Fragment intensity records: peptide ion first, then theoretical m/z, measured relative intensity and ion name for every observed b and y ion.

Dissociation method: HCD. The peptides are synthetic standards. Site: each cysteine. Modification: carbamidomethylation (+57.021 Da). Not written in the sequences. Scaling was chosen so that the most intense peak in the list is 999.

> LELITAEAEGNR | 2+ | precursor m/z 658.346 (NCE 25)
175.119 20 y1
243.134 799 b2
289.162 20 y2
346.183 120 y3
356.218 869 b3
424.199 40 y8^2
469.302 170 b4
475.226 110 y4
480.741 20 y9^2
537.283 100 y10^2
546.263 210 y5
570.350 70 b5
601.804 10 y11^2
641.387 40 b6
675.306 270 y6
746.343 370 y7
770.429 20 b7
841.467 10 b8
847.390 999 y8
960.474 290 y9
1073.559 230 y10
1202.601 20 y11

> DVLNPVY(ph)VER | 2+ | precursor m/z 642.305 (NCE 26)
175.119 20 y1
215.103 320 b2
304.162 10 y2
328.187 180 b3
403.230 20 y3
421.694 410 y6^2
442.230 100 b4
478.716 150 y7^2
535.258 40 y8^2
646.260 60 y4
745.328 40 y5
842.381 999 y6
956.424 310 y7
1069.508 70 y8

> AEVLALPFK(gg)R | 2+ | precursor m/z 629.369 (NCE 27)
175.119 30 y1
201.087 200 b2
300.155 300 b3
387.735 20 y5^2
413.239 110 b4
479.795 40 y7^2
484.277 250 b5
529.329 40 y8^2
564.325 20 y3
597.361 100 b6
661.378 999 y4
774.462 370 y5
845.499 450 y6
958.583 220 y7
1057.652 50 y8

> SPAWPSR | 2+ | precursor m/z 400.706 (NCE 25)
175.119 70 y1
185.092 350 b2
256.129 340 b3
262.151 20 y2
273.145 20 y4^2
357.190 739 y6^2
359.204 999 y3
442.208 90 b4
545.283 659 y4
616.320 859 y5
713.373 50 y6

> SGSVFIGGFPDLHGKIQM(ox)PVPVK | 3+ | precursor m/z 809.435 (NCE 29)
145.061 30 b2
147.113 50 y1
232.093 230 b3
246.181 10 y2
331.161 150 b4
343.234 440 y3
442.302 10 y4
478.230 200 b5
539.355 60 y5
591.314 50 b6
625.358 50 y11^2
648.335 20 b7
681.900 70 y12^2
686.391 20 y6
787.940 300 y14^2
814.449 30 y7
852.425 20 b9
861.474 60 y15^2
889.985 180 y16^2
918.495 999 y17^2
927.533 30 y8
975.037 450 y18^2
1048.572 390 y19^2
1098.106 20 y20^2
1112.650 80 y10
1249.708 50 y11
1362.793 10 y12
1574.872 30 y14

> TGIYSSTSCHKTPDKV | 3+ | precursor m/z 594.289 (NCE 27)
159.076 80 b2
246.181 30 y2
272.160 170 b3
435.224 30 b4
458.261 60 y4
536.266 20 y9^2
559.309 30 y5
586.790 30 y10^2
630.306 130 y11^2
673.822 500 y12^2
755.354 999 y13^2
811.896 120 y14^2
840.406 100 y15^2

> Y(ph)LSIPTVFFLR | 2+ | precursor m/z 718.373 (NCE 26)
175.119 10 y1
288.203 10 y2
357.121 280 b2
435.271 30 y3
440.258 60 y7^2
444.153 160 b3
496.800 10 y8^2
557.237 20 b4
582.340 50 y4
879.509 999 y7
992.593 70 y8
1079.625 150 y9